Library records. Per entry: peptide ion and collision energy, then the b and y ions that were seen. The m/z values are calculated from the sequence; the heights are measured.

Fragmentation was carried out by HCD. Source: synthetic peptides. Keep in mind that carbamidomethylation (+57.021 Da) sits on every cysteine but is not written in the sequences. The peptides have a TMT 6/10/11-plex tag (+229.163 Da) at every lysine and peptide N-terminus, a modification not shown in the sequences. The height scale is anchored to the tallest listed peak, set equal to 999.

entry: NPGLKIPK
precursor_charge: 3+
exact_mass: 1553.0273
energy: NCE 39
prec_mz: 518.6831
 Product m/z            I   Annotation
======================================
   1081.7134           20           b6
    968.6293           30           b5
    943.6705           20           y4
    611.3714           60           b4
    605.9180          999         y7++
    586.4125          130           y3
    557.3916           80         y6++
    541.3604          270         b6++
    528.8809           90         y5++
    498.2874           50           b3
    484.8183          350         b5++
    473.3285          829           y2
    472.3389          110         y4++
    441.2659           30           b2
    376.2757          140           y1
    344.2131          609           b1
END

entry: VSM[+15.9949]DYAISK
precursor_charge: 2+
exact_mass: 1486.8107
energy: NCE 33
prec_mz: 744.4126
 Product m/z            I   Annotation
======================================
   1159.5867          260           y8
   1112.5496           80           b8
   1025.5175          150           b7
    925.5192          270           y6
    912.4334          210           b6
    841.3963          130           b5
    810.4922          999           y5
    678.3330          529           b4
    647.4290          370           y4
    576.3918          390           y3
    563.3060           90           b3
    463.3078          769           y2
    416.2707          320           b2
    376.2757          380           y1
    329.2386          969           b1
END

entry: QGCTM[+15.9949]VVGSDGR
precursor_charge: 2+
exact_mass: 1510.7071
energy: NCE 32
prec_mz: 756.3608
 Product m/z            I   Annotation
======================================
   1280.5813          240          b10
   1165.5543           20           b9
   1154.4929          100          y11
   1078.5222           20           b8
   1021.5008          100           b7
    937.4407           10           y9
    922.4324           80           b6
    823.3640           60           b5
    689.3577           30           y7
    676.3286           70           b4
    590.2892           50           y6
    575.2809           50           b3
    491.2209           80           y5
    434.1994           20           y4
    415.2502           40           b2
    358.2288          200           b1
    347.1674           40           y3
    232.1404          999           y2
    175.1190           60           y1
END

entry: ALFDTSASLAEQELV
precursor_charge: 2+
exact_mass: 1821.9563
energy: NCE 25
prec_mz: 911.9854
 Product m/z            I   Annotation
======================================
   1592.8005           88          b13
   1463.7579          147          b12
   1335.6993          881          b11
   1206.6567          999          b10
   1135.6196          793           b9
   1022.5356          470           b8
    935.5035          587           b7
    864.4664          176           b6
    801.4352           59           y7
    777.4344          206           b5
    688.3512           59           y6
    676.3867          118           b4
    617.3141           59           y5
    561.3598          118           b3
    488.2715          176           y4
    414.2914           59           b2
    360.2129           59           y3
    231.1703          147           y2
    118.0863           29           y1
END

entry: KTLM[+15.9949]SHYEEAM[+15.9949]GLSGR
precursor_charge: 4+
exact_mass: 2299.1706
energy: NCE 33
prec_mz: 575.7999
 Product m/z            I   Annotation
======================================
   1128.4990           40          y10
    965.4357          120           y9
    836.3931          200           y8
    832.9396           60        b10++
    797.4210          100         b9++
    732.8997           80         b8++
    707.3505          180           y7
    668.3784           80         b7++
    623.6478           60       b12+++
    604.6406           60       b11+++
    586.8467          599         b6++
    564.7531           20        y10++
    555.6288          320       b10+++
    531.9498          579        b9+++
    518.3173          140         b5++
    489.2780          999           y5
    488.9355          579        b8+++
    474.8013           80         b4++
    445.9214          160        b7+++
    432.2565           80           y4
    401.2836           60         b3++
    391.5669          220        b6+++
    354.1789           20         y7++
    319.1725          200           y3
    318.6603           40         y6++
    294.2177           20         b1++
    232.1404           60           y2
    175.1190          100           y1
END

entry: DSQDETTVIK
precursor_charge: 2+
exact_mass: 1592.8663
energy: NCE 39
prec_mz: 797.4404
 Product m/z            I   Annotation
======================================
   1249.6837           80           y9
   1218.6051          120           b9
   1162.6517           30           y8
   1105.5211          240           b8
   1034.5931           70           y7
   1006.4526          290           b7
    919.5662          180           y6
    905.4050          200           b6
    804.3573          300           b5
    790.5236          190           y5
    689.4759          190           y4
    675.3147          819           b4
    588.4282          220           y3
    560.2878          190           b3
    489.3598          569           y2
    432.2292          210           b2
    376.2757          999           y1
    345.1971          589           b1
END

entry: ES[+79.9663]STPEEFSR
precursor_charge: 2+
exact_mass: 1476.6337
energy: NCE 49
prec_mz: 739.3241
 Product m/z            I   Annotation
======================================
    952.4371           30           y8
    865.4050           20           y7
    764.3574          170           y6
    667.3046           30           y5
    538.2620          250           y4
    526.2112           20           b2
    409.2194          390           y3
    359.2128          569           b1
    262.1510          230           y2
    175.1190          999           y1
END

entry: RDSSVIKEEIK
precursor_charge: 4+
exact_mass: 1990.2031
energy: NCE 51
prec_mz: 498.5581
 Product m/z            I   Annotation
======================================
    887.5148          220           b6
    774.4307          310           b5
    751.9326           30         b9++
    747.4450          509           y4
    687.4113           70         b8++
    675.3623          310           b4
    622.8900           60         b7++
    618.4024          290           y3
    588.3303          110           b3
    552.8551           70         y5++
    501.6241           30        b9+++
    501.2982          120           b2
    489.3598          460           y2
    458.6100           40        b8+++
    444.2610          100         b6++
    415.5957           60        b7+++
    406.6005           30        y6+++
    387.7190          160         b5++
    376.2757          999           y1
    374.2261          200         y4++
    338.1848          310         b4++
    294.6688          130         b3++
    251.1528          410         b2++
    193.6393          220         b1++
END